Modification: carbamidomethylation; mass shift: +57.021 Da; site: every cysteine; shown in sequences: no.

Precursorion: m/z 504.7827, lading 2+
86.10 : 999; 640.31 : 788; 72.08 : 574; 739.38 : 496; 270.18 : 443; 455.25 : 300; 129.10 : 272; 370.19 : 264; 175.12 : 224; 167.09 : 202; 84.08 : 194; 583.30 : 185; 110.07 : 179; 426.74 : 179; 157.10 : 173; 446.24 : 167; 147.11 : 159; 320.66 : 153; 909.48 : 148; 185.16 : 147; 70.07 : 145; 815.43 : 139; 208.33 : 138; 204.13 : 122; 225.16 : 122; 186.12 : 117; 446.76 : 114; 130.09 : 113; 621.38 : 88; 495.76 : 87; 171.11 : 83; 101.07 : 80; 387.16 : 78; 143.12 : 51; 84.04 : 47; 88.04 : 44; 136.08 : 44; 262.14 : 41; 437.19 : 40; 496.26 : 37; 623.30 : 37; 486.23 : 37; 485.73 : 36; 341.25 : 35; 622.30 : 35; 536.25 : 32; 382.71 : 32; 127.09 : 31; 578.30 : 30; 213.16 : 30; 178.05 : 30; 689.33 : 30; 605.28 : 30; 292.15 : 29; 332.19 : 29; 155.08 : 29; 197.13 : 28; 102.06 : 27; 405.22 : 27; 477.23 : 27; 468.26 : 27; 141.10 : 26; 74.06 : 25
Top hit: VGLVGHNGAGK
Match confidence: confident, 99%
Formula: C43H73N15O13 | Theoretical neutral mass: 1007.5512 Da | Precursor error: -0.4 ppm | Share of listed intensity explained: 74% | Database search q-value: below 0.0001 | Neutral mass: 1007.551 Da | Stretches of unproven order: G8-A9
Fragment ions:
86.10 : 999 imm. L/I; 640.31 : 788 y7; 72.08 : 574 imm. V; 739.38 : 496 y8; 270.18 : 443 b3; 455.25 : 300 y10(2+); 129.10 : 272 a2; 370.19 : 264 y8(2+); 175.12 : 224 n/a; 167.09 : 202 n/a; 84.08 : 194 imm. K-17; 583.30 : 185 y6; 110.07 : 179 imm. H; 426.74 : 179 y9(2+); 157.10 : 173 b2; 446.24 : 167 y5; 147.11 : 159 y1; 320.66 : 153 y7(2+); 909.48 : 148 y10; 185.16 : 147 int(LV-28); 70.07 : 145 n/a; 815.43 : 139 n/a; 208.33 : 138 n/a; 204.13 : 122 y2; 225.16 : 122 n/a; 186.12 : 117 y2-18; 446.76 : 114 n/a; 130.09 : 113 y1-17; 621.38 : 88 n/a; 495.76 : 87 n/a; 171.11 : 83 int(GL); 101.07 : 80 n/a; 387.16 : 78 n/a; 143.12 : 51 int(GL-28); 84.04 : 47 n/a; 88.04 : 44 n/a; 136.08 : 44 n/a; 262.14 : 41 n/a; 437.19 : 40 n/a; 496.26 : 37 n/a; 623.30 : 37 n/a; 486.23 : 37 n/a; 485.73 : 36 n/a; 341.25 : 35 n/a; 622.30 : 35 n/a; 536.25 : 32 n/a; 382.71 : 32 n/a; 127.09 : 31 n/a; 578.30 : 30 n/a; 213.16 : 30 int(LV); 178.05 : 30 n/a; 689.33 : 30 n/a; 605.28 : 30 n/a; 292.15 : 29 y6(2+); 332.19 : 29 y4; 155.08 : 29 n/a; 197.13 : 28 n/a; 102.06 : 27 n/a; 405.22 : 27 n/a; 477.23 : 27 n/a; 468.26 : 27 n/a; 141.10 : 26 n/a; 74.06 : 25 n/a

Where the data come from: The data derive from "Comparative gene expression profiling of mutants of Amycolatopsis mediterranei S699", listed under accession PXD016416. The sample was prepared from Amycolatopsis mediterranei S699. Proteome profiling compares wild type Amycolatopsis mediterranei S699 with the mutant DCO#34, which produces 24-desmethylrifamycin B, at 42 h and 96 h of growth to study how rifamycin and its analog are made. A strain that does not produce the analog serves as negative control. Sample details: material: cells. The digest was prepared with trypsin. Instrument of acquisition: Q Exactive.